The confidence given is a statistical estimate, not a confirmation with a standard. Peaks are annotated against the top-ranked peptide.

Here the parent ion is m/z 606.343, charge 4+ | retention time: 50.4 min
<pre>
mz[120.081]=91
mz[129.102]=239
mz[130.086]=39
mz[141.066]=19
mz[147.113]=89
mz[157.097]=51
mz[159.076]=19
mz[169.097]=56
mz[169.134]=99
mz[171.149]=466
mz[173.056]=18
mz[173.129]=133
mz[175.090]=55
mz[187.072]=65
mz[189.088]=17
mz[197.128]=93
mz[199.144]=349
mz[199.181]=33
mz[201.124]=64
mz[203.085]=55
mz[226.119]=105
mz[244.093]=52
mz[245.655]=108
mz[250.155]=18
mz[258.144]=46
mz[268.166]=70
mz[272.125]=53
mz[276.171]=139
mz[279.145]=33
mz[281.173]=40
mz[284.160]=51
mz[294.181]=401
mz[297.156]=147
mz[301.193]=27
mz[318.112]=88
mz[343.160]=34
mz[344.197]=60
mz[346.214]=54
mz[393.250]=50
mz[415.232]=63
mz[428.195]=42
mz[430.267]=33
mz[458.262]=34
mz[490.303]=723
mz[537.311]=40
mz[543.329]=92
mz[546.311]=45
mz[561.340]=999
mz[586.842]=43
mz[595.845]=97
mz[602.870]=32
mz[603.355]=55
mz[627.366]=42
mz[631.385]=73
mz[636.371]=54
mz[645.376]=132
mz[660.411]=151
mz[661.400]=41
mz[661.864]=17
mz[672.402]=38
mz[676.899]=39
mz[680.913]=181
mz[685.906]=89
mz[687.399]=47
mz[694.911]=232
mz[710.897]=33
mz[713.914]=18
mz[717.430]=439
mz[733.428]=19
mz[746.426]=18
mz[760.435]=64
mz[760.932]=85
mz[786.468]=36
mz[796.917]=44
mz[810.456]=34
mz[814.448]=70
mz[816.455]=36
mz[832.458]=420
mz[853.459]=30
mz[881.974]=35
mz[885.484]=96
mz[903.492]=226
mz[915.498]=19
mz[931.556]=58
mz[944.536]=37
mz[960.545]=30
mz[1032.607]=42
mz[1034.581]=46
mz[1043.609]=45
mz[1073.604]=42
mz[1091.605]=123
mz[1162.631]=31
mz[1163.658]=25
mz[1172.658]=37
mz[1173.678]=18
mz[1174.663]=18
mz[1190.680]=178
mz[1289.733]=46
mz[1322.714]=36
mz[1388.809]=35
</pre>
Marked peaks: 147.113 (y1+ +K) | 294.181 (y2+ +F) | 393.250 (y3+ +V) | 197.128 (y3++) | 490.303 (y4+ +P) | 245.655 (y4++) | 561.340 (y5+ +A) | 281.173 (y5++) | 660.411 (y6+ +V) | 717.430 (y7+ +G) | 832.458 (y8+ +D) | 903.492 (y9+ +A) | 199.144 (b2+ +VV) | 346.214 (b3+ +F) | 603.355 (b5+ +KE) | 931.556 (b8+ +KTV) | 1032.607 (b9+ +T) | 645.376 (b12++ +SLG) | 1388.809 (b13+ +V) | 694.911 (b13++) | 760.435 (b14++ +M) | 853.459 (b16++ +AD) | 881.974 (b17++ +G) | 129.102 (y1-H2O+) | 130.086 (y1-NH3+) | 276.171 (y2-H2O+) | 814.448 (y8-H2O+) | 885.484 (y9-H2O+) | 636.371 (b12-H2O++) | 685.906 (b13-H2O++) | 171.149 (a2+) | 157.097 (GV internal) | 159.076 (AD-CO internal) | 169.097 (AP internal) | 173.056 (DG internal) | 173.129 (TV-CO internal) | 175.090 (MA-CO internal) | 187.072 (AD internal) | 189.088 (TS internal) | 201.124 (TV internal) | 203.085 (MA internal) | 244.093 (ADG internal) | 258.144 (KE internal) | 268.166 (VAP internal) | 272.125 (DGV internal) | 318.112 (MAD internal) | 343.160 (ADGV internal) | 344.197 (PVF internal) | 415.232 (APVF internal) | 430.267 (KTVT internal) | 458.262 (EKTV internal) | 120.081 (Imm-F) | 760.932 (b14++ isotope)
What it could be:
1. VVFKEKTVTSLGVMADGVAPVFK, probability 0.99
Calculated monoisotopic mass: 2421.3342 Da | Bond coverage: 16 of 22 | Source protein: WW domain-binding protein 4 (WBP4, O75554) | Residues: 335-357 | Species: Homo sapiens | Order not fixed by the main ion series: K4-E5, K6-V8, S10-G12

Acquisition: Material from Homo sapiens was analysed. Enzyme: trypsin. Fragmentation was done with HCD.